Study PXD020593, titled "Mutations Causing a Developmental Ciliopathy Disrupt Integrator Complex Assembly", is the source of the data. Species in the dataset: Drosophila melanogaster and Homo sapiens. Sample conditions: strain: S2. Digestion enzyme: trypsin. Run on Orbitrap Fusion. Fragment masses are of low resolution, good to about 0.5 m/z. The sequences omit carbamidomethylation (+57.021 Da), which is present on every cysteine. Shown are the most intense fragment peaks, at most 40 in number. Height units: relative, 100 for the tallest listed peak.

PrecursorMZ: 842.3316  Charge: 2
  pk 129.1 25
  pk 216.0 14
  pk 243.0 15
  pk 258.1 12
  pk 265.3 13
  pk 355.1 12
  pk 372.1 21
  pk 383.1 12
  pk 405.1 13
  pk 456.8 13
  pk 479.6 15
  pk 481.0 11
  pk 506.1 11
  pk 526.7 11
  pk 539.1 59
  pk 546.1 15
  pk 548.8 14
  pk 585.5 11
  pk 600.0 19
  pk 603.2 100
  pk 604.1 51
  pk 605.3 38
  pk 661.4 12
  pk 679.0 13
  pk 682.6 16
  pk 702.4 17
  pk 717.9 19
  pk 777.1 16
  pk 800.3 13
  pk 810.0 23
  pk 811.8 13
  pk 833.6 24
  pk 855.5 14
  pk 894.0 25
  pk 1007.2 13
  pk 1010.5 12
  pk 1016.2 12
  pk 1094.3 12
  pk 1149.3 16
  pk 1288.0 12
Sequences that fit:
- GGQEYSNDDDPPM[Oxidation]SR, confident, 99%
Intensity explained: 29%
Cleavages seen: 5 of 14
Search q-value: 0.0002
Protein: RE70333p (cg1316, Q9VZE4)
Taxon: Drosophila melanogaster
Residues whose order the peaks leave open: G1-Q3, S6-D10, P12-R15
Fragment assignments: 603.2: y5, 604.1: y5 isotope, 372.1: b4, 1149.3: y10, 243.0: b3, 355.1: b4-NH3, 506.1: y4